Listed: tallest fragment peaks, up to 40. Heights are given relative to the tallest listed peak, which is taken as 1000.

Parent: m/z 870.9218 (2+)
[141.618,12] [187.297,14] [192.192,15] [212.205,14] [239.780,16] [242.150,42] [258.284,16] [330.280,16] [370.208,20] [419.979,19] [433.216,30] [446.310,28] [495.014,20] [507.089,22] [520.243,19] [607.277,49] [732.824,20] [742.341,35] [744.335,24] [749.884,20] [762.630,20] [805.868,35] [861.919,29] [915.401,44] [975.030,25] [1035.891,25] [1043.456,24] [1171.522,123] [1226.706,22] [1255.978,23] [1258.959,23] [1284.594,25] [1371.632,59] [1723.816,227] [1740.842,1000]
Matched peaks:
* 1740.842 = prec+
* 1171.522 = y11+
* 1371.632 = y13+
* 607.277 = y6+
* 915.401 = y9+
* 242.150 = b2+
* 805.868 = y15-NH3++
* 433.216 = y4+
* 861.919 = prec-H2O++
* 1284.594 = y12+
* 1043.456 = y10+
* 744.335 = y7+
* 370.208 = b3+
* 520.243 = y5+
Call: LQQSLQQGNHSSGSNR 0.99
Formula: C68H113N27O27 | Calculated monoisotopic mass: 1739.8299 Da | Precursor mass error: -0.5 ppm | Cleavages seen: 10 of 15 | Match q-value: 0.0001 | Neutral mass: 1739.829 Da

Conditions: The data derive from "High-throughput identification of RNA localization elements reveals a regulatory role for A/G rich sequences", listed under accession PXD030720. Biological source: Mus musculus. The study identifies RNA sequence elements in mouse 3′ UTRs that direct transcripts to neurites, using a massively parallel reporter assay in neuronal cell lines. Proteins binding the identified localization elements were found by pull-down with desthiobiotinylated RNA probes from lysates of differentiated CAD or N2a cells, followed by LC-MS/MS. Recorded for this sample: material: RNA pull-down eluate from differentiated neuronal cell lysate; extract: desthiobiotinylated RNA affinity purification. The protein sample was treated with trypsin for digestion. Spectra from Q Exactive HF. Charge deconvolution was applied to those fragments whose charge was readable.